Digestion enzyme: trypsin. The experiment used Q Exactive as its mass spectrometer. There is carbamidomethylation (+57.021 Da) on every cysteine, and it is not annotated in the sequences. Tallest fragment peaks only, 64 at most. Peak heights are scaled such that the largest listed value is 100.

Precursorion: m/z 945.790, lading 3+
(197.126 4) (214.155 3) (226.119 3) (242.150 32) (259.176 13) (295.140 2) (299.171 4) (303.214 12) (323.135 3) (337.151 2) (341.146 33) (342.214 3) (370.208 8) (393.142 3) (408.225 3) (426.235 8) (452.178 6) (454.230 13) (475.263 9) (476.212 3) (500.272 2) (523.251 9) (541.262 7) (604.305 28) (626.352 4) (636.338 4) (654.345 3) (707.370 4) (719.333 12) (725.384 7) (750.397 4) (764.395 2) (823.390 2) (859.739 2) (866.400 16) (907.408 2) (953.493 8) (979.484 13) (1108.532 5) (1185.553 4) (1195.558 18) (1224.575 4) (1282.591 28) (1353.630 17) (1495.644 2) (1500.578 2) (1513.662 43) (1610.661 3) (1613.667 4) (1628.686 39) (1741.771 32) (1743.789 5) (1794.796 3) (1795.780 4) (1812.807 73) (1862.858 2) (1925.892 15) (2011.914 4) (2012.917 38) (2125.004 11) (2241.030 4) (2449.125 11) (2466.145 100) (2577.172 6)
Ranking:
* AGLQPGADISIALDCASSELFDEGDRK | high, 99%
Modified residues: only the fixed ones; Cleavages seen: 19 of 26
Peak labels:
214.155: a3
226.119: internal-QP
242.150: b3
299.171: internal-GLQ
303.214: y2
341.146: internal-PGAD
342.214: a4
370.208: b4
454.230: internal-PGADI
475.263: y4
541.262: internal-PGADIS
604.305: y5
719.333: y6
866.400: y7
979.484: y8
1108.532: y9
1195.558: y10
1224.575: y23-18(2+)
1282.591: y11
1353.630: y12
1495.644: y13-18
1513.662: y13
1610.661: y14-18
1628.686: y14
1741.771: y15
1794.796: y16-18
1795.780: y16-17
1812.807: y16
1925.892: y17
2012.917: y18
2241.030: y20
2449.125: y23-17
2466.145: y23
2577.172: y24-17